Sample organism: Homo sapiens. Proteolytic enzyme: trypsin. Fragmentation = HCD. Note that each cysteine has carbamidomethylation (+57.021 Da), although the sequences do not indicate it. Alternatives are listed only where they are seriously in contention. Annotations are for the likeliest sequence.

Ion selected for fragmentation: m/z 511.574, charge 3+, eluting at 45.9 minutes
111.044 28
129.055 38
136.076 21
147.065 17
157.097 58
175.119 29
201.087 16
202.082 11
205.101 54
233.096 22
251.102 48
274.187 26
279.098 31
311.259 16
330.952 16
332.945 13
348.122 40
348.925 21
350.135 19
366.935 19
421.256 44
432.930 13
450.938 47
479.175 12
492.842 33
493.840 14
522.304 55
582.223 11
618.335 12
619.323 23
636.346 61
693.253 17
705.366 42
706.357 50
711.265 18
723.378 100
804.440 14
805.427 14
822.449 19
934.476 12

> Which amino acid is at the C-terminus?
Residue: arginine (R).

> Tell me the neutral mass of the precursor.
With 1.00728 as the proton mass, (m/z − 1.00728) × 3 = 1531.700 Da.

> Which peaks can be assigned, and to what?
* 723.378 = y6
* 636.346 = y5
* 522.304 = y4
* 205.101 = a2
* 706.357 = y6-17
* 251.102 = int(DY-28)
* 421.256 = y3
* 705.366 = y6-18
* 348.122 = b3
* 279.098 = int(DY)
* 175.119 = y1
* 274.187 = y2
* 619.323 = y5-17
* 233.096 = b2
* 136.076 = imm(Y)
* 822.449 = y7
* 350.135 = int(DYA)
* 711.265 = b6
* 693.253 = b6-18
* 201.087 = int(AE)
* 805.427 = y7-17
* 804.440 = y7-18
* 479.175 = int(DYAE)
* 618.335 = y5-18
* 202.082 = int(SN)
* 582.223 = b5

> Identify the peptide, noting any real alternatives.
1) TMDYAEVSNTFVR, 99%